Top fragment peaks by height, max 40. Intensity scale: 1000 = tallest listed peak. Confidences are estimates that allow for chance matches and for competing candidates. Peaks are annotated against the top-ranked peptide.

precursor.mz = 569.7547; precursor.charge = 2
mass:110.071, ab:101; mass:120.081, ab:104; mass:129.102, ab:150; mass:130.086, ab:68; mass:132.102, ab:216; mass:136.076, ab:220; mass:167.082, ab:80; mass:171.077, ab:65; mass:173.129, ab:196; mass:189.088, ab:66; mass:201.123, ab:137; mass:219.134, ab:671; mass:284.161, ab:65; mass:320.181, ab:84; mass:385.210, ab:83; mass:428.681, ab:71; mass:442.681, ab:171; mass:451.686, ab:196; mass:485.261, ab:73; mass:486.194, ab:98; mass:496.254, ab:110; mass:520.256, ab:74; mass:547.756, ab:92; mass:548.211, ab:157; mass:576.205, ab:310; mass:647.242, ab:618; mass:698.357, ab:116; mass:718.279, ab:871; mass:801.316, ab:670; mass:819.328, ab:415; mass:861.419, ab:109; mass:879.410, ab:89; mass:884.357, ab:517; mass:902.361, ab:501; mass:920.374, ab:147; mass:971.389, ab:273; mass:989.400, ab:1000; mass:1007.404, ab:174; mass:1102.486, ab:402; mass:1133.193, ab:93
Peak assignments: y1 +L (132.102) | y2 +S (219.134) | y3 +T (320.181) | b5 (576.205) | b6 +A (647.242) | b7 +A (718.279) | b8 +T (819.328) | b9 +T (920.374) | b10 +S (1007.404) | y2-H2O (201.123) | b8-H2O (801.316) | b9-H2O (902.361) | b9-H2O²⁺ (451.686) | b10-H2O (989.400) | a5 (548.211) | TS-H2O internal (171.077) | TS internal (189.088) | H immonium (110.071)
Peptide call: [-17.0265]-QPDDHAATTSL
Probability correct: 99%
Other candidates: none in contention
Modified residues: cyclisation to pyroglutamate on the N-terminus
Backbone bonds with an ion: 6 of 10
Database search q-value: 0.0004
Taxon: Homo sapiens
Observed mass: 1137.495 Da

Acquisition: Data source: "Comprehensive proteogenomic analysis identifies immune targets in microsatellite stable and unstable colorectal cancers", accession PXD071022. Taxon: Homo sapiens. Prep note: protease digestion skipped. MS used: Orbitrap Ascend.